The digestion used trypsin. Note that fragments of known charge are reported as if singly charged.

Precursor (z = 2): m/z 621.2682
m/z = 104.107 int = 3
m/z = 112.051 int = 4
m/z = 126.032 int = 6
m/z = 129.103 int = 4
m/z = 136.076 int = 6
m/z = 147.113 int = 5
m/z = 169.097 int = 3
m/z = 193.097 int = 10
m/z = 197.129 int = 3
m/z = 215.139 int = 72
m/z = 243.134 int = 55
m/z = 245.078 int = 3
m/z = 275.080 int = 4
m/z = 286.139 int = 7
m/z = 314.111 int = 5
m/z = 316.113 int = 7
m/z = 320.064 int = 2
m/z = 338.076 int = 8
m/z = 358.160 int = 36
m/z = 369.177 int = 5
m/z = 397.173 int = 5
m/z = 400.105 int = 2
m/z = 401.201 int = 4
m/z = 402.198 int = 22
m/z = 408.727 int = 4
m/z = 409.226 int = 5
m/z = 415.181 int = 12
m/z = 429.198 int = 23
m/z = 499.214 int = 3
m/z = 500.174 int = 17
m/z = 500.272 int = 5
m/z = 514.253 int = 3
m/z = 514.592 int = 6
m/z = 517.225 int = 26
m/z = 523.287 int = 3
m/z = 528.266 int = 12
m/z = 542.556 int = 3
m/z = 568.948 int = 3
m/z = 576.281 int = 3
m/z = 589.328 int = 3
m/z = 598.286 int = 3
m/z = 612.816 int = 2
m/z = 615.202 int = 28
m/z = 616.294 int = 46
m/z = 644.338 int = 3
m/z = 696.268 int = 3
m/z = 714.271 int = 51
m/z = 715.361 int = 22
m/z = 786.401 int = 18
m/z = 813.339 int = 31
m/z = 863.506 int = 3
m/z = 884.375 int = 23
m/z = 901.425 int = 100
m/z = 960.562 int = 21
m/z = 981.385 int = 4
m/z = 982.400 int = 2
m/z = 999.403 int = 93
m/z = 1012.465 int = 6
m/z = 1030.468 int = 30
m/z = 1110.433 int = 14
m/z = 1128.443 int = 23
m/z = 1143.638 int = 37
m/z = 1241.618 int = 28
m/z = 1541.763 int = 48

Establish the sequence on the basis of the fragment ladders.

The uncharged mass of the precursor at m/z 621.2682 (2+) is 1240.522 Da.

y-ion ladder, read starting at the C-terminus, from H2O plus a proton (19.018):
y1 147.113: +128.095 = K
y2 314.111: +166.998 = S(+79.97)
y? 500.174: +186.063 = a gap that fits W, or A + D, or E + G (order open)
y? 615.202: +115.028 = D
y? 714.271: +99.069 = V
y? 813.339: +99.068 = V
y? 884.375: +71.036 = A
y? 999.403: +115.028 = D
y? 1128.443: +129.040 = E
Last y ion to whole peptide (MH+): 113.09 = L/I

b series, N-terminal residue first, counted from a proton (1.007):
b2 243.134: +242.127 = a gap that fits E + L/I, or K + N (order open)
b3 358.160: +115.026 = D
b4 429.198: +71.038 = A
b5 528.266: +99.068 = V

Reading, N- to C-terminus: LEDAVVD[gap 186.063]S(+79.97)K (unresolved stretches are given as masses). L is written for L/I.

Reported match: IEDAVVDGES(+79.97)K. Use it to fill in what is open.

186.063: GE, 186.064 by calculation
The whole peptide comes to 1240.522 Da, against 1240.522 measured.

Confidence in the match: 0.99
Ion assignments:
m/z 129.103: y1-H2O
m/z 147.113: y1
m/z 215.139: a2
m/z 243.134: b2
m/z 245.078: internal ED
m/z 286.139: internal DAV
m/z 314.111: y2
m/z 316.113: internal EDA
m/z 358.160: b3
m/z 401.201: a4
m/z 402.198: y4-H3PO4
m/z 415.181: internal EDAV
m/z 429.198: b4
m/z 500.174: y4
m/z 500.272: a5
m/z 517.225: y5-H3PO4
m/z 528.266: b5
m/z 615.202: y5
m/z 616.294: y6-H3PO4
m/z 714.271: y6
m/z 715.361: y7-H3PO4
m/z 786.401: y8-H3PO4
m/z 813.339: y7
m/z 884.375: y8
m/z 901.425: y9-H3PO4
m/z 981.385: y9-H2O
m/z 999.403: y9
m/z 1030.468: y10-H3PO4
m/z 1110.433: y10-H2O
m/z 1128.443: y10